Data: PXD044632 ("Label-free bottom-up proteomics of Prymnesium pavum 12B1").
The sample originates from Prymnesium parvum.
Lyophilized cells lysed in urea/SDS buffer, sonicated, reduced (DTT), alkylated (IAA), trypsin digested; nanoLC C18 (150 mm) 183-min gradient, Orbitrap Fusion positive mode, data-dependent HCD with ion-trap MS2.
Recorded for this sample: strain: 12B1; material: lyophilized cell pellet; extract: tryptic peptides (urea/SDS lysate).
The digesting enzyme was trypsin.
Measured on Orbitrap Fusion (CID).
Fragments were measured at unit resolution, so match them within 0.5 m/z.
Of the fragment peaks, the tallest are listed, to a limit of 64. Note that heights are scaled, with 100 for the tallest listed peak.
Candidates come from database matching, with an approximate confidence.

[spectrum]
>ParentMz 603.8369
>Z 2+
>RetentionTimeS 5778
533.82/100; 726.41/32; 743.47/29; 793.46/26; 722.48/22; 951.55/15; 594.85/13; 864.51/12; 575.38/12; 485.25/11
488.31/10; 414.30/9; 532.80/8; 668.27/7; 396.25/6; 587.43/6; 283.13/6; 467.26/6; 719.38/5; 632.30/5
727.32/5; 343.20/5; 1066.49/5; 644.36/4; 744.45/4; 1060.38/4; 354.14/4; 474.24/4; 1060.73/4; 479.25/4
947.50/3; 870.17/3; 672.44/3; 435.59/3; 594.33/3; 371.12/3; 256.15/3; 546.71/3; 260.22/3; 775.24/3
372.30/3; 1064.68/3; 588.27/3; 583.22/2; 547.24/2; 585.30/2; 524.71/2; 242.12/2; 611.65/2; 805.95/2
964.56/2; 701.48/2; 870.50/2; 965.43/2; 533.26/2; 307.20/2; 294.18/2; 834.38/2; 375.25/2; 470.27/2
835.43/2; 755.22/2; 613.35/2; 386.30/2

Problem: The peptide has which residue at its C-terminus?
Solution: Lysine, i.e. K.

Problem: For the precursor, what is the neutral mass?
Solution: 1205.659 Da, calculated as (m/z − 1.00728) × 2.

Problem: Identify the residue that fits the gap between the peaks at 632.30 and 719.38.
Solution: The two peaks differ by 87.08; this matches serine (S), residue mass 87.03.

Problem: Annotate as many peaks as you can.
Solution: y2 260.22 | y4 488.31 | y5 575.38 | y6 722.48 | y7 793.46 | y8 864.51 | y9 951.55 | y10 1064.68 | y10++ 532.80 | b3 256.15 | b4 343.20 | b5 414.30 | b6 485.25 | b7 632.30 | b8 719.38 | b9 834.38 | b10 947.50 | b11 1060.73 | y2-H2O 242.12 | b5-H2O 396.25 | b6-H2O 467.26 | p-H2O++ 594.85

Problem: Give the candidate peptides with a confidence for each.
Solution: AALSAAFSDIIK
Match confidence: very strong
Could also be: -

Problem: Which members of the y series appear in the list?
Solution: y2, y4, y5, y6, y7, y8, y9 and y10.

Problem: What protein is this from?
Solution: Adenylate kinase (AB1Y20_001251, A0AB34KAV7), residues 554 to 565.

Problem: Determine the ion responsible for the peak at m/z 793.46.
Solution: The peak at m/z 793.46 is the ion y7, which here means the last 7 residues (AFSDIIK), charge 1+.